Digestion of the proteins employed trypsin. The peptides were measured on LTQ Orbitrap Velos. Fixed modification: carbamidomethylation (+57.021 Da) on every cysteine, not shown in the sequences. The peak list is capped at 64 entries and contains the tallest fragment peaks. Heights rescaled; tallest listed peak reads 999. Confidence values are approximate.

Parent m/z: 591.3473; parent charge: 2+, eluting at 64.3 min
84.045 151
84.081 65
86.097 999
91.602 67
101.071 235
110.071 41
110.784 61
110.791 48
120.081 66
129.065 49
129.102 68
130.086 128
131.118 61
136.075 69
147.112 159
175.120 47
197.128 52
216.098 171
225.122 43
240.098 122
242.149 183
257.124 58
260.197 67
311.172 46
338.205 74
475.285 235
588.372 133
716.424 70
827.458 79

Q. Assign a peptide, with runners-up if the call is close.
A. (-17.03)-QLLQQLSQIK, probability 0.99

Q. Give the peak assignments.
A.
84.045	a1+
84.081	immonium K-NH3
86.097	immonium L/I
101.071	immonium Q
129.102	y1-H2O+
130.086	y1-NH3+
147.112	y1+
197.128	a2+
216.098	internal SQ
225.122	b2+
242.149	internal LQ
257.124	internal QQ
260.197	y2+
338.205	b3+
475.285	y4+
588.372	y5+
716.424	y6+
827.458	y7-NH3+